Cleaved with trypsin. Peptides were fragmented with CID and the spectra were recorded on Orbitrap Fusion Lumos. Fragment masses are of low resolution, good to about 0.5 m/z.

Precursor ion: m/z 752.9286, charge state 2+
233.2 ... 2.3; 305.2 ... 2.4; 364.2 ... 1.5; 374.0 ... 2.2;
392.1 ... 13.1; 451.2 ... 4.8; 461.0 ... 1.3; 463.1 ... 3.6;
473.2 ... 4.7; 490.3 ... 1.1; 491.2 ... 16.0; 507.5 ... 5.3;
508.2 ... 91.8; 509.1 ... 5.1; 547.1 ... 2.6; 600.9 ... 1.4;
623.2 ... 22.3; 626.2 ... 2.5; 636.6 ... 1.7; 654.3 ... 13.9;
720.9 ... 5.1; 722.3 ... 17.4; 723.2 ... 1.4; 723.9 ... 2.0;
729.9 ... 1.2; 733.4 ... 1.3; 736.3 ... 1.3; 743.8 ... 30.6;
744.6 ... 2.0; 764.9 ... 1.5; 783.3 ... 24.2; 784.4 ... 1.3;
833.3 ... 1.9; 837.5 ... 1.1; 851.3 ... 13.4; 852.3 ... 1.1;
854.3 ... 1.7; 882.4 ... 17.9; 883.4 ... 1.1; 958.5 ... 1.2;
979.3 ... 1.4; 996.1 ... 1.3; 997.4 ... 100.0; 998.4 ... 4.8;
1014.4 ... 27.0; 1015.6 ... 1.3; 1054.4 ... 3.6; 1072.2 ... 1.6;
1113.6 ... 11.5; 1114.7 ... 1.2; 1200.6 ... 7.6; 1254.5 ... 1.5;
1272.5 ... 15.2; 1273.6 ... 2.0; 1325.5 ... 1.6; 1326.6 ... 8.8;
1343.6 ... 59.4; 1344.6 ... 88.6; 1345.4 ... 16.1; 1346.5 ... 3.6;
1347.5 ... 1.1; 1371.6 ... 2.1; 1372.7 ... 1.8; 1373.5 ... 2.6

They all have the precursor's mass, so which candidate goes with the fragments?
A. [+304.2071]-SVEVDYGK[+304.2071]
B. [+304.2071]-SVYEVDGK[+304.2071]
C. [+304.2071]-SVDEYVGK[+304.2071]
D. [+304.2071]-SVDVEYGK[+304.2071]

Choice B, [+304.2071]-SVYEVDGK[+304.2071]. Tally of matched b and y ions: 9 for A, 15 for B, 9 for C and 9 for D.

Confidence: 0.99
Labelled peaks:
mz,ion
392.1,b1
451.2,y1
463.1,a2
473.2,b2-H2O
491.2,b2
507.5,y6²⁺
508.2,y2
509.1,y2+i
623.2,y3
626.2,a3
654.3,b3
722.3,y4
723.2,y4+i
743.8,p-H2O²⁺
783.3,b4
784.4,b4+i
851.3,y5
852.3,y5+i
882.4,b5
883.4,b5+i
997.4,b6
998.4,b6+i
1014.4,y6
1015.6,y6+i
1054.4,b7
1113.6,y7
1114.7,y7+i